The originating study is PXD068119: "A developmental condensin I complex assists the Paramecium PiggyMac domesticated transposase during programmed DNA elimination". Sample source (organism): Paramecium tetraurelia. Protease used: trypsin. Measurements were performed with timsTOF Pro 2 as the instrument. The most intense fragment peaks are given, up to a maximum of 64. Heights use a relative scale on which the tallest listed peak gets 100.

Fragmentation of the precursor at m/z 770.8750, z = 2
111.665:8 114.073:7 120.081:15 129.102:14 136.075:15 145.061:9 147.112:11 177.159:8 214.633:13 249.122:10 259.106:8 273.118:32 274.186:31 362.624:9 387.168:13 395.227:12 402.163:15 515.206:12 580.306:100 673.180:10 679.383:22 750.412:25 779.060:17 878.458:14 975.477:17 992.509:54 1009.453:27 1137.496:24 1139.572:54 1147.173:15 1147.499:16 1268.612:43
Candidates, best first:
1) SGQEFNQAVGQTFK, confident
Modifications: none | Theoretical neutral mass: 1539.7318 Da | Share of listed intensity explained: 66% | Neutral mass: 1539.735 Da | Order not fixed by the main ion series: S1-G2, G10-Q11, T12-F13
Annotation: {"120.081": "imm. F", "129.102": "y1-H2O", "145.061": "b2", "147.112": "y1", "249.122": "internal TF", "273.118": "b3", "395.227": "y3", "402.163": "b4", "580.306": "y5", "679.383": "y6", "750.412": "y7", "878.458": "y8", "975.477": "y9-NH3", "992.509": "y9", "1139.572": "y10", "1268.612": "y11"}